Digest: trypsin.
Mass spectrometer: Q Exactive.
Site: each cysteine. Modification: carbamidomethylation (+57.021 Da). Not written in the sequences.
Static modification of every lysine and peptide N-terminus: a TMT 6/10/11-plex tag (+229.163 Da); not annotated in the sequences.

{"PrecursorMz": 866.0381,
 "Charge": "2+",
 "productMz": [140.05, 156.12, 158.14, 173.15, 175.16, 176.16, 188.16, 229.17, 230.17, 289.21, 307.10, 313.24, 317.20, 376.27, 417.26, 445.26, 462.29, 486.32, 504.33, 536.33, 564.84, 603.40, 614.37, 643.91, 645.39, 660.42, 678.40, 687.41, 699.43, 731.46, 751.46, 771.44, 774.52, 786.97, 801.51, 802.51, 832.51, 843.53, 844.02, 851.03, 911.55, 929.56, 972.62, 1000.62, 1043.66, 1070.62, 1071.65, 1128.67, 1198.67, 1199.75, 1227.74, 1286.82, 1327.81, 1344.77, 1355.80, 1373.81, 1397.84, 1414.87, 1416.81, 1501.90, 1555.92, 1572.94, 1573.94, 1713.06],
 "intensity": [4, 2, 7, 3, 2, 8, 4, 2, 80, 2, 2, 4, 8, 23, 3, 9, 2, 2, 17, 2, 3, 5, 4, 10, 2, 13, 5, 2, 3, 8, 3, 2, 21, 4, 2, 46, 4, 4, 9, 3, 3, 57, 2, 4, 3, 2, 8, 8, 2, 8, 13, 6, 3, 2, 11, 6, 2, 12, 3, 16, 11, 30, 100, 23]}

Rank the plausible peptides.
SQKPTAGVQK, confident, 99%

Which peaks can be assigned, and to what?
y1 (376.27), y2 (504.33), y3 (603.40), y4 (660.42), y5 (731.46), y6 (832.51), y7 (929.56), y8 (1286.82), y8++ (643.91), y9 (1414.87), b1 (317.20), b2 (445.26), b3 (802.51), b5 (1000.62), b6 (1071.65), b6++ (536.33), b7 (1128.67), b7++ (564.84), b8 (1227.74), b8++ (614.37), b9 (1355.80), b9++ (678.40), y2-H2O (486.32), y7-H2O (911.55), y9-NH3 (1397.84), y9-NH3++ (699.43), a1 (289.21), a2 (417.26), a3 (774.52), a5 (972.62), a6 (1043.66), a8 (1199.75), a9 (1327.81), cleaved tag (230.17)

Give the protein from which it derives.
Large ribosomal subunit protein eL28 (NEMVEDRAFT_v1g236761, A7RYT2), residues 120 to 129.

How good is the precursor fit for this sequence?
With a calculated m/z of 866.0402, the error comes to -2.5 ppm.

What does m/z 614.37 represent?
mz=614.37; ion=b8++; description=the first 8 residues (SQKPTAGV), charge 2+

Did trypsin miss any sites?
The peptide contains none.